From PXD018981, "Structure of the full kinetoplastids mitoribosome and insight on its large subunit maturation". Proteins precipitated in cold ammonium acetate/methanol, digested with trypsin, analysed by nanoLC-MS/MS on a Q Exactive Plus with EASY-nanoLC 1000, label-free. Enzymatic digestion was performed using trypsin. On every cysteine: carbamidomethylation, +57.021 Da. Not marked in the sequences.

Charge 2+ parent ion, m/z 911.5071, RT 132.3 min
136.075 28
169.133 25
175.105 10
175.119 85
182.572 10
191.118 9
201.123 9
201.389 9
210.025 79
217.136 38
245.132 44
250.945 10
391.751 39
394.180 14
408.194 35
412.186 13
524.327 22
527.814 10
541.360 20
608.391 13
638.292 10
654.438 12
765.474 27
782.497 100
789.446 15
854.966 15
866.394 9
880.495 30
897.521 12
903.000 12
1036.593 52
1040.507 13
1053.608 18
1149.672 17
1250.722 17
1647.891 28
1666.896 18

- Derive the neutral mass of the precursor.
  1821.000 Da. Working: subtract the proton mass 1.00728 from the m/z, then multiply by 2.

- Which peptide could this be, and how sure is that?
  LMYFTLGVDQLPLRR
Conf.: very strong, 99%

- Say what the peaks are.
  782.497	y6+
175.119	y1+
1036.593	y9-NH3+
245.132	b2+
217.136	a2+
408.194	b3+
880.495	y7-NH3+
1647.891	b14+
136.075	imm(Y)
765.474	y6-NH3+
524.327	y4-NH3+
541.360	y4+
1053.608	y9+
1149.672	y10-NH3+
1250.722	y11-NH3+
789.446	y13++
854.966	y14++
1040.507	b9+
412.186	int YFT
654.438	y5+
897.521	y7+
903.000	precursor-NH3++
638.292	b5-H2O+